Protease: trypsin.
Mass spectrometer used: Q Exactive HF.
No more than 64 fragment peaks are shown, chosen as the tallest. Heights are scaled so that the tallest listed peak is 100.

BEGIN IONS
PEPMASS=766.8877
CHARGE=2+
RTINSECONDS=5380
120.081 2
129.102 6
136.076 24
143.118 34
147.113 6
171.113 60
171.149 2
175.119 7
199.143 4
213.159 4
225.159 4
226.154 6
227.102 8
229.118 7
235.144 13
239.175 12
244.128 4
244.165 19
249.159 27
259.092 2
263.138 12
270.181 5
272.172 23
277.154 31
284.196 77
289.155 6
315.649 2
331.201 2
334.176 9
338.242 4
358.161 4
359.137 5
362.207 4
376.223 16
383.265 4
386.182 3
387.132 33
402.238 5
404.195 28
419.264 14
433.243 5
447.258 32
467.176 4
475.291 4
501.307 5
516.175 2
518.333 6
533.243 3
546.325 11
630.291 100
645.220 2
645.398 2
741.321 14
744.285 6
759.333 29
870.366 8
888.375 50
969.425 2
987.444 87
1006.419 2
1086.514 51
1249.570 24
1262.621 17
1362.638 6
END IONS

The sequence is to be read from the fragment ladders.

A precursor at m/z 766.8877 with charge 2+ means a neutral mass of 1531.761 Da.

From a start of water plus a proton (19.018), the y ions read from the C-terminal end:
y1 147.113: +128.095 = K
y2 244.165: +97.052 = P
y3 404.195: +160.030 = C(+57.02)
y4 533.243: +129.048 = E
y5 630.291: +97.048 = P
y6 759.333: +129.042 = E
y7 888.375: +129.042 = E
y8 987.444: +99.069 = V
y9 1086.514: +99.070 = V
y10 1249.570: +163.056 = Y
MH+ exceeds the last y ion by 283.20, corresponding to an open gap

Here is the b series, read from the N-terminus and starting from a proton (1.007):
b2 171.113: +170.106 = a gap, perhaps A + V, or G + L/I
b3 284.196: +113.083 = L/I
b4 447.258: +163.062 = Y
b5 546.325: +99.067 = V
b6 645.398: +99.073 = V

Reading, N- to C-terminus: <gap 170.106>LYVVEEPEC[+57.0215]PK (unresolved stretches are given as masses). Read L as L or I.

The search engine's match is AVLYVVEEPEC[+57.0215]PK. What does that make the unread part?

AV weighs 170.106, for the gap of 170.106.
Its calculated mass is 1531.759 Da, and the precursor gives 1531.761.

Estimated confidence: 0.99
Ion assignments:
- 147.113: y1
- 244.165: y2
- 404.195: y3
- 533.243: y4
- 630.291: y5
- 759.333: y6
- 888.375: y7
- 987.444: y8
- 1086.514: y9
- 1249.570: y10
- 171.113: b2
- 284.196: b3
- 447.258: b4
- 546.325: b5
- 645.398: b6
- 129.102: y1-H2O
- 226.154: y2-H2O
- 741.321: y6-H2O
- 870.366: y7-H2O
- 969.425: y8-H2O
- 143.118: a2
- 419.264: a4
- 518.333: a5
- 171.149: internal VV-CO
- 199.143: internal VV
- 213.159: internal VL
- 227.102: internal EP
- 229.118: internal VE
- 235.144: internal YV-CO
- 249.159: internal LY-CO
- 259.092: internal EE
- 263.138: internal YV
- 277.154: internal LY
- 358.161: internal VEE
- 362.207: internal YVV
- 376.223: internal VLY
- 387.132: internal PEC[+57.0215]
- 475.291: internal VLYV
- 516.175: internal EPEC[+57.0215]
- 136.076: imm Y